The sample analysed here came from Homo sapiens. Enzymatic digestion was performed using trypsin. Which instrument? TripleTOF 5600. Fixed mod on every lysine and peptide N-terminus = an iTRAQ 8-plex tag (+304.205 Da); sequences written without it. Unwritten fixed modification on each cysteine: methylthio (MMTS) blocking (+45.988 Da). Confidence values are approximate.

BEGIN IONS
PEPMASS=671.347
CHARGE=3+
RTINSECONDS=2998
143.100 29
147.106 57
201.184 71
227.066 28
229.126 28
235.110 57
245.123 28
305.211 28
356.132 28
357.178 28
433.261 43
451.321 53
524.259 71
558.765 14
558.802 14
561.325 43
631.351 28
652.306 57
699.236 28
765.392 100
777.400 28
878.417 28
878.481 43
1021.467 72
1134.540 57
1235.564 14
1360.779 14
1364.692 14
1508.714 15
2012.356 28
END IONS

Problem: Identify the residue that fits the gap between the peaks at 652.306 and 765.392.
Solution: Difference 113.086, in line with leucine or isoleucine (L/I) (residue mass 113.084).

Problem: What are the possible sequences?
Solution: QQSEEDLLLQDFSR
Chance of being right: 0.99
Competing matches: n/a

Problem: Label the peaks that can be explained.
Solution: 245.123: y_2-17; 305.211: tag ion; 357.178: internal-LQD; 561.325: b_2; 652.306: y_5; 765.392: y_6; 777.400: b_4; 878.481: y_7; 1021.467: b_6; 1134.540: b_7; 1364.692: y_11